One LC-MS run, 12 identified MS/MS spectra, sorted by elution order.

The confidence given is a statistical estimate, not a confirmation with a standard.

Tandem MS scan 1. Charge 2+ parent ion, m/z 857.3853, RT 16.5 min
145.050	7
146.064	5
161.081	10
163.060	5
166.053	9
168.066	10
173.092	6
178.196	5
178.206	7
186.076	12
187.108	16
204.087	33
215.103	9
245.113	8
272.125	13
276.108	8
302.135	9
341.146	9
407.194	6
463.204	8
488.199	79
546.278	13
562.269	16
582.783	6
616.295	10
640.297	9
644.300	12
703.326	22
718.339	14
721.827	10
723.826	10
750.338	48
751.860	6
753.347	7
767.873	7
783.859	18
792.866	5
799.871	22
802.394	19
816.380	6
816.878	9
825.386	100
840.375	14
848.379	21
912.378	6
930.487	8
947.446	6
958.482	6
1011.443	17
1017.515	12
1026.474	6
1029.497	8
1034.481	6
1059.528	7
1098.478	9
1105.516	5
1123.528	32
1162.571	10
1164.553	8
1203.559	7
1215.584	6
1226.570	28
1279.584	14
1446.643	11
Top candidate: DVGYDM(+15.99)SKVSKPAGDE (high)
PTMs: oxidation on M6 | Calculated mass: 1712.7563 Da | From protein: Uncharacterized protein (PHYPA_012035, A9U2E8) | Organism: Physcomitrium patens
Peak annotations: y5 at 488.20 | y6 at 616.30 | y7 at 703.33 | y8 at 802.39 | y9 at 930.49 | y10 at 1017.52 | y11 at 1164.55 | y11++ at 582.78 | y12 at 1279.58 | y12++ at 640.30 | y13++ at 721.83 | y14++ at 750.34 | y15++ at 799.87 | b2 at 215.10 | b3 at 272.13 | b8 at 912.38 | b9 at 1011.44 | b10 at 1098.48 | b11 at 1226.57 | b15++ at 783.86 | y12-CH4SO at 1215.58 | y14-CH4SO++ at 718.34 | y15-CH4SO++ at 767.87 | b9-CH4SO at 947.45 | b10-CH4SO at 1034.48 | b11-CH4SO at 1162.57 | a2 at 187.11 | precursor-CH4SO++ at 825.39 | precursor-H2O++ at 848.38 | internal PAGD at 341.15

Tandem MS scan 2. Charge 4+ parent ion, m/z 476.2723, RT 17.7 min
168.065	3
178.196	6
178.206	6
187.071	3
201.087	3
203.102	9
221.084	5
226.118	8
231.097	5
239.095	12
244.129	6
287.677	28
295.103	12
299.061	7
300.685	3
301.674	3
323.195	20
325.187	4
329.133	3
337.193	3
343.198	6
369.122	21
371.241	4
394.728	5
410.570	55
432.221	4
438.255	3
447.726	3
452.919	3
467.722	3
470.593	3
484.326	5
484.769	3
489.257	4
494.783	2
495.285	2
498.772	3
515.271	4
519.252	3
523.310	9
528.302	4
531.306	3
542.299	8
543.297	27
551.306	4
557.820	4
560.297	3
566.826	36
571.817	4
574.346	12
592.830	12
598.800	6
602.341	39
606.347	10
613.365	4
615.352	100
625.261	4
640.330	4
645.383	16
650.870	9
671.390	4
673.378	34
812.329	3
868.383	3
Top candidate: AGRFGLAPSANRKSTAGLK (fairly high)
PTMs: none | Calculated mass: 1901.0595 Da
Peak annotations: y10++ at 523.31 | y11++ at 566.83 | y12++ at 615.35 | y12+++ at 410.57 | y13++ at 650.87 | b5 at 489.26 | b6 at 602.34 | b6++ at 301.67 | b7 at 673.38 | b7++ at 337.19 | y11-H2O++ at 557.82 | y12-H2O++ at 606.35 | a6 at 574.35 | a7 at 645.38 | internal TAGL at 343.20

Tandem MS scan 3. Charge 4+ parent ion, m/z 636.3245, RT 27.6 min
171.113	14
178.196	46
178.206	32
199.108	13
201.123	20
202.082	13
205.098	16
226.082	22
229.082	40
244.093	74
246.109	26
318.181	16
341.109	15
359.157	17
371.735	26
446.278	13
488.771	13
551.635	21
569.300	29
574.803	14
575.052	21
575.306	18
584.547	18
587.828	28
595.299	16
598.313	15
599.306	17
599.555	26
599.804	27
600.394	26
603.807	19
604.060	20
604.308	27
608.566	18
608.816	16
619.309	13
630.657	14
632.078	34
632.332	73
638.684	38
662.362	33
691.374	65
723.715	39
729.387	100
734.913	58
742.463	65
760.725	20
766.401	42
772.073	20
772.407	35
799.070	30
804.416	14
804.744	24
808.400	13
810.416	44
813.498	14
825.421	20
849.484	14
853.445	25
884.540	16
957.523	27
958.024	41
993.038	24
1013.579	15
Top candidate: (+42.01)-ADQNSASETKPETKEAAPAKKLW (high)
PTMs: acetylation on the N-terminus | Calculated mass: 2541.2711 Da | From protein: RNA helicase (LOC112279040, A0A2K1L2V1) | Organism: Physcomitrium patens
Peak annotations: y1 at 205.10 | y2 at 318.18 | y3 at 446.28 | y6 at 742.46 | y6++ at 371.74 | y7 at 813.50 | y8 at 884.54 | y9 at 1013.58 | y13++ at 734.91 | y15++ at 849.48 | y17++ at 957.52 | y17+++ at 638.68 | y18++ at 993.04 | y18+++ at 662.36 | y19+++ at 691.37 | y20+++ at 729.39 | y21+++ at 772.07 | y22+++ at 810.42 | b2 at 229.08 | internal SAS at 246.11 | y21+++ isotope at 772.41 | y17++ isotope at 958.02

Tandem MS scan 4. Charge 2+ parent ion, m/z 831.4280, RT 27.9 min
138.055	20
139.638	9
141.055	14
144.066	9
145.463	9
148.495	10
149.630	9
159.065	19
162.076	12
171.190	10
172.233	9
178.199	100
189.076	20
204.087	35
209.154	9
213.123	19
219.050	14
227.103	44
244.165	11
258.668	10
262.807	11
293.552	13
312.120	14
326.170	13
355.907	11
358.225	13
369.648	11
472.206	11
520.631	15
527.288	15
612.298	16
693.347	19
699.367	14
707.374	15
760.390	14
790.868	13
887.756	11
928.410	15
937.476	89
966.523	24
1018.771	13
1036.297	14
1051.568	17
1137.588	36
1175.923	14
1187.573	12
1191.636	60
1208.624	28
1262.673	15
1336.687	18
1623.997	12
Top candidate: PEVQASLPANQPDAPK (high)
PTMs: none | Calculated mass: 1660.8420 Da | From protein: Glutathione S-transferase zeta 1 (GSTZ1, A9TX47) | Organism: Physcomitrium patens
Peak annotations: y2 at 244.17 | y5 at 527.29 | y9 at 937.48 | y11 at 1137.59 | y12 at 1208.62 | y13 at 1336.69 | b2 at 227.10 | b3 at 326.17 | b6 at 612.30 | b7-H2O at 707.37

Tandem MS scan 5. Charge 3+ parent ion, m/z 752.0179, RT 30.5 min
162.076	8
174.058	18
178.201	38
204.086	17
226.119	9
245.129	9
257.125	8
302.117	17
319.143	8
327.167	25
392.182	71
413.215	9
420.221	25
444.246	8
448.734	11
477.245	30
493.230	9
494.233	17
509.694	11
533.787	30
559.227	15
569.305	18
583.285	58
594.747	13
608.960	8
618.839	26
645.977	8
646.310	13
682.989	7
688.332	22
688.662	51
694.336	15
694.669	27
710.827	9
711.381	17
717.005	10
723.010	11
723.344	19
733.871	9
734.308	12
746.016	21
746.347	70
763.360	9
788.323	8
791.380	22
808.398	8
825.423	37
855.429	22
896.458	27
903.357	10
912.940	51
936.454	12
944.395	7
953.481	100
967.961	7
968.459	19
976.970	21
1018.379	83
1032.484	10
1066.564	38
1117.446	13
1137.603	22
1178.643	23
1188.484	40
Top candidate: (+42.01)-MQQDKDDDVALGANKYGTRS (high)
PTMs: acetylation on the N-terminus | Calculated mass: 2253.0332 Da | From protein: Uncharacterized protein (LOC112281367, A9SPX3) | Organism: Physcomitrium patens
Peak annotations: y4 at 420.22 | y5 at 583.29 | y6 at 711.38 | y7 at 825.42 | y7++ at 413.22 | y8 at 896.46 | y8++ at 448.73 | y9 at 953.48 | y9++ at 477.25 | y10 at 1066.56 | y10++ at 533.79 | y11 at 1137.60 | y11++ at 569.31 | y12++ at 618.84 | y14++ at 733.87 | y15++ at 791.38 | y16++ at 855.43 | y17++ at 912.94 | y17+++ at 608.96 | y18++ at 976.97 | y19+++ at 694.34 | b1 at 174.06 | b2 at 302.12 | b6 at 788.32 | b7 at 903.36 | b8 at 1018.38 | b8++ at 509.69 | b9 at 1117.45 | b9++ at 559.23 | b10 at 1188.48 | b10++ at 594.75 | y7-NH3 at 808.40 | y9-NH3 at 936.45 | y18-H2O++ at 967.96 | y18-NH3++ at 968.46 | y19-NH3++ at 1032.48 | precursor-H2O+++ at 746.02 | precursor-NH3+++ at 746.35 | internal QQ at 257.13 | y19+++ isotope at 694.67

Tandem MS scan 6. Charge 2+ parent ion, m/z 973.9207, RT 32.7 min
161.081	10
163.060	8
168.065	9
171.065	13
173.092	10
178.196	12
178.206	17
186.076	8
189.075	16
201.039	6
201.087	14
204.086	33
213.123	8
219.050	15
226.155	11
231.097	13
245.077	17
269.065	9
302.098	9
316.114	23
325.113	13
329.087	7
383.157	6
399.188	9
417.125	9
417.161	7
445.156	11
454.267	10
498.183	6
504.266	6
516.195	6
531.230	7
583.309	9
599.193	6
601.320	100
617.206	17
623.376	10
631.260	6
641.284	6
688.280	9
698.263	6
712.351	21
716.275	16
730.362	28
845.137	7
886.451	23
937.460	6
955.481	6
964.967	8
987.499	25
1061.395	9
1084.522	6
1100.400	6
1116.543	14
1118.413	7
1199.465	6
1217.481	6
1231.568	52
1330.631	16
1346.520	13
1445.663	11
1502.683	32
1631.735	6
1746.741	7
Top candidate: AEDEGDVDETGVEPKDIE (high)
PTMs: none | Calculated mass: 1945.8276 Da | From protein: NAC-A/B domain-containing protein (LOC112276148, A0A2K1IIA5) | Organism: Physcomitrium patens
Peak annotations: y4 at 504.27 | y5 at 601.32 | y6 at 730.36 | y8 at 886.45 | y9 at 987.50 | y10 at 1116.54 | y11 at 1231.57 | y12 at 1330.63 | y13 at 1445.66 | y14 at 1502.68 | y15 at 1631.74 | y16 at 1746.74 | b2 at 201.09 | b3 at 316.11 | b4 at 445.16 | b6 at 617.21 | b7 at 716.28 | b10 at 1061.40 | b11 at 1118.41 | b12 at 1217.48 | b13 at 1346.52 | y5-H2O at 583.31 | y6-H2O at 712.35 | b6-H2O at 599.19 | b7-H2O at 698.26 | b11-H2O at 1100.40 | b12-H2O at 1199.47 | a2 at 173.09 | a4 at 417.16 | a7 at 688.28 | internal PK at 226.16 | internal ET at 231.10 | internal ED at 245.08 | internal DEG at 302.10 | internal DEGD at 417.13 | internal VEPK at 454.27

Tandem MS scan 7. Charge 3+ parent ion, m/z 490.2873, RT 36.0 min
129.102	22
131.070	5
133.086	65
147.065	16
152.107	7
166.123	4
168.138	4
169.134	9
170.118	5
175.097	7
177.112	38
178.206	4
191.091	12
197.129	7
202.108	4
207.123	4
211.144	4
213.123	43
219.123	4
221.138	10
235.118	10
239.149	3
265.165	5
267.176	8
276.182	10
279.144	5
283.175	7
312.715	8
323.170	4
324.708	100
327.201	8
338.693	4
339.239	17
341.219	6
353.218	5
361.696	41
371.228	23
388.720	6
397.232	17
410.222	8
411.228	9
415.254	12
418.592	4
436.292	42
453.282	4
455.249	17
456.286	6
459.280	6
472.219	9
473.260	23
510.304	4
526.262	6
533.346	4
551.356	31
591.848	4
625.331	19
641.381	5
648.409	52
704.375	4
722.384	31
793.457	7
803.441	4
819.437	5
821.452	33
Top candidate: PVKGAGPDVPPLKPP (high)
PTMs: none | Calculated mass: 1467.8449 Da | From protein: Protein EXORDIUM-like 2 (LOC112285374, A0A2K1K608) | Organism: Physcomitrium patens
Peak annotations: y2 at 213.12 | y3 at 341.22 | y5 at 551.36 | y5++ at 276.18 | y6 at 648.41 | y6++ at 324.71 | b2 at 197.13 | b5 at 453.28 | b6 at 510.30 | b8 at 722.38 | b8++ at 361.70 | b9 at 821.45 | b9++ at 411.23 | y4-H2O at 436.29 | b8-H2O at 704.38 | b9-H2O at 803.44 | a2 at 169.13 | a9 at 793.46 | internal PL at 211.14 | internal PLK at 339.24 | internal PPLKP at 533.35

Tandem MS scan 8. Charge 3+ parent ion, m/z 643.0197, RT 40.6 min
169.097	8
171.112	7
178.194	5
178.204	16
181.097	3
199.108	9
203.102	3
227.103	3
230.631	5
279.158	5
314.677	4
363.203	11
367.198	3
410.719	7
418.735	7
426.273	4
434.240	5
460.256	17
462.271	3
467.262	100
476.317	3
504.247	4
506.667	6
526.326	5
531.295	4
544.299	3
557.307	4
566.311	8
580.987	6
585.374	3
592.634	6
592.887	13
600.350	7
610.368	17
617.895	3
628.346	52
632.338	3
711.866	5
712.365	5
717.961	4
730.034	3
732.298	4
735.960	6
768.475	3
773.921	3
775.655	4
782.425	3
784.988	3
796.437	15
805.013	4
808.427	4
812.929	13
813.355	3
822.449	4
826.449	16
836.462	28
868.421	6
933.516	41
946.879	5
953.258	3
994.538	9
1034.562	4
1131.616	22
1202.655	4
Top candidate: PAPPPPAPAPTPPEPQPRI (high)
PTMs: none | Calculated mass: 1926.0363 Da | From protein: HMA domain-containing protein (LOC112277339, A0A2K1IEU8) | Organism: Physcomitrium patens
Peak annotations: y5 at 610.37 | y7 at 836.46 | y7++ at 418.74 | y8 at 933.52 | y8++ at 467.26 | y9 at 1034.56 | y10 at 1131.62 | y10++ at 566.31 | y11 at 1202.66 | b2 at 169.10 | b4 at 363.20 | b5 at 460.26 | b6 at 557.31 | b7 at 628.35 | b9 at 796.44 | b11 at 994.54 | y15-H2O++ at 773.92 | y16-H2O++ at 822.45 | a7 at 600.35 | internal PT-CO at 171.11 | internal PT-H2O at 181.10 | internal PT at 199.11 | internal PE at 227.10 | internal PAPT at 367.20 | internal PPAPA at 434.24 | internal PPPAPA at 531.30

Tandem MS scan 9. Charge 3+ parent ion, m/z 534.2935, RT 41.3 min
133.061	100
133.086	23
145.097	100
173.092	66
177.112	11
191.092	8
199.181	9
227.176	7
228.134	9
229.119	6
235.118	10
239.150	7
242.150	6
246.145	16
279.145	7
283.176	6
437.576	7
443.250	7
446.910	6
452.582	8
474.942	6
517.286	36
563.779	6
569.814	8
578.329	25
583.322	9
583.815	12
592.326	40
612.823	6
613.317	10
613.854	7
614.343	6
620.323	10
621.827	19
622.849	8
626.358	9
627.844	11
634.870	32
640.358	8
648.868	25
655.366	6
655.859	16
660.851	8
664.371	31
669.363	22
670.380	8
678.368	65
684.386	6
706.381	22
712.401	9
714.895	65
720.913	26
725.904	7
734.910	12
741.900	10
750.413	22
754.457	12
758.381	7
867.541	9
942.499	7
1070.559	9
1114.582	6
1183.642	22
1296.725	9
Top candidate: TASDNLRKEVQLIN (high)
PTMs: none | Calculated mass: 1599.8580 Da | From protein: Uncharacterized protein (LOC112291799, A0A2K1JIX3) | Organism: Physcomitrium patens
Peak annotations: y1 at 133.06 | y2 at 246.15 | y12++ at 714.90 | y13++ at 750.41 | b2 at 173.09 | b7 at 758.38 | b10 at 1114.58 | b11++ at 621.83 | b12++ at 678.37 | b13++ at 734.91 | y2-H2O at 228.13 | y2-NH3 at 229.12 | y12-NH3++ at 706.38 | y13-NH3++ at 741.90 | b11-H2O++ at 612.82 | b11-NH3++ at 613.32 | b12-H2O++ at 669.36 | b13-H2O++ at 725.90 | a2 at 145.10 | internal LI-CO at 199.18 | internal LI at 227.18 | internal QL at 242.15

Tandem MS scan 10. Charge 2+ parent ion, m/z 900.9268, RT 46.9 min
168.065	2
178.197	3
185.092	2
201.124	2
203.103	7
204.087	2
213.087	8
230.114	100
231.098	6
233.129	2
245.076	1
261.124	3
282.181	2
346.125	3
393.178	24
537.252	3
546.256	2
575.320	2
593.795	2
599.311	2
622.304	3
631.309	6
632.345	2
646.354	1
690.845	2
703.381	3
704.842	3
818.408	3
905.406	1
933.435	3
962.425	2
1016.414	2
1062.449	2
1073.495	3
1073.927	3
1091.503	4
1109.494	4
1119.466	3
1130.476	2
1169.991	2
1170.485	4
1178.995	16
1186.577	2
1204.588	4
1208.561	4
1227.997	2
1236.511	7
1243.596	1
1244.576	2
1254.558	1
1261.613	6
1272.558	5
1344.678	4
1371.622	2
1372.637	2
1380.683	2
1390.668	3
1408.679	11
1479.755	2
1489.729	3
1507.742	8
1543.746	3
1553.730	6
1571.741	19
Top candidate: VTVKM(+15.99)GADDGTLGFYPN (high)
PTMs: oxidation on M5 | Calculated mass: 1799.8400 Da | From protein: Plastocyanin (LOC112274486, A9RT82) | Organism: Physcomitrium patens
Peak annotations: y2 at 230.11 | y3 at 393.18 | b2 at 201.12 | b5 at 575.32 | b6 at 632.35 | b7 at 703.38 | b8 at 818.41 | b9 at 933.44 | b11 at 1091.50 | b11++ at 546.26 | b12 at 1204.59 | b13 at 1261.61 | b13++ at 631.31 | b14 at 1408.68 | b14++ at 704.84 | b15 at 1571.74 | y2-NH3 at 213.09 | b3-H2O at 282.18 | b11-H2O at 1073.50 | b11-H2O++ at 537.25 | b12-H2O at 1186.58 | b12-H2O++ at 593.80 | b13-H2O at 1243.60 | b13-NH3 at 1244.58 | b13-H2O++ at 622.30 | b14-CH4SO at 1344.68 | b14-H2O at 1390.67 | b15-CH4SO at 1507.74 | b15-H2O at 1553.73 | a14 at 1380.68 | a15 at 1543.75 | internal YP-CO at 233.13 | internal YP at 261.12

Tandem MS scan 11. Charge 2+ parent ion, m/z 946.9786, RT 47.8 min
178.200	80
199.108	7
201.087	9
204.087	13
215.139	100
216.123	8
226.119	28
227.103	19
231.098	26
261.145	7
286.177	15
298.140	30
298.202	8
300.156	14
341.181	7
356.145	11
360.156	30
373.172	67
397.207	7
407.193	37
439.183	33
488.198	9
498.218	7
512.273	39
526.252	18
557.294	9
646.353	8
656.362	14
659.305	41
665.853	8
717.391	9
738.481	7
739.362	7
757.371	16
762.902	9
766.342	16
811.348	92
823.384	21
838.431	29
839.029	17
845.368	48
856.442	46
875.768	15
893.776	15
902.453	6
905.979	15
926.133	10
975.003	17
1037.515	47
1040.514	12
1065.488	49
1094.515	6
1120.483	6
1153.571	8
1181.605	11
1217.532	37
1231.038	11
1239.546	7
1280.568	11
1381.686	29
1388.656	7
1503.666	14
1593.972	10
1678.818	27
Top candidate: EAKEAEVVPEVAEPEAPV (fairly high)
PTMs: none | Calculated mass: 1891.9415 Da
Peak annotations: y2 at 215.14 | y3 at 286.18 | y5 at 512.27 | y10 at 1037.52 | b2 at 201.09 | b7 at 757.37 | b8 at 856.44 | b11 at 1181.61 | b13 at 1381.69 | b16 at 1678.82 | y4-H2O at 397.21 | b7-H2O at 739.36 | b8-H2O at 838.43 | internal AEP at 298.14 | internal AEV at 300.16 | internal EPE at 356.15 | internal PEVAE at 526.25

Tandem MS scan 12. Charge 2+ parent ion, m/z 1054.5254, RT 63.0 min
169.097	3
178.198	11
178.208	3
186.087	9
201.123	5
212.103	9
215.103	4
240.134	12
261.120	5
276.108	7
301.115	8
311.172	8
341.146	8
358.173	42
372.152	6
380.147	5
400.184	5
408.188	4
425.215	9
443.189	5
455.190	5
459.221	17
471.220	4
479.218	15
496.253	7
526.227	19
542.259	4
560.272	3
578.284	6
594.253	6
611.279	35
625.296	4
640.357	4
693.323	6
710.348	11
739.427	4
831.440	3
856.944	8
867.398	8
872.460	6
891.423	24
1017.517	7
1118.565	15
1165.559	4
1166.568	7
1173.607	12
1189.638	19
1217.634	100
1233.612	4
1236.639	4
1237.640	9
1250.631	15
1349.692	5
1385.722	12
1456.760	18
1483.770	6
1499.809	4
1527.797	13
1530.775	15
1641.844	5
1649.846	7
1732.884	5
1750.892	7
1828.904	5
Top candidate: VTYDVPRWTVPAAANADVY (high)
PTMs: none | Calculated mass: 2107.0375 Da | From protein: Phytocyanin domain-containing protein (LOC112281611, A0A2K1KMZ0) | Organism: Physcomitrium patens
Peak annotations: y9 at 891.42 | y14 at 1530.78 | b2 at 201.12 | b4 at 479.22 | b5 at 578.28 | b7 at 831.44 | b8 at 1017.52 | b9 at 1118.57 | b10 at 1217.63 | b12 at 1385.72 | b13 at 1456.76 | b14 at 1527.80 | b15 at 1641.84 | b16++ at 856.94 | b5-H2O at 560.27 | a10 at 1189.64 | a14 at 1499.81 | internal PAA at 240.13 | internal NAD at 301.12 | internal PAAA at 311.17 | internal ANAD at 372.15 | internal TYD at 380.15 | internal NADV at 400.18 | internal PAAAN at 425.22 | internal PAAANA at 496.25 | internal PRWTV at 640.36

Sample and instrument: The sample analysed here came from Physcomitrium patens. The sample: material: gametophore; extract: endogenous peptides. The peptides went into the measurement without being digested by a protease. Acquisition details: instrument Q Exactive HF, fragmentation HCD.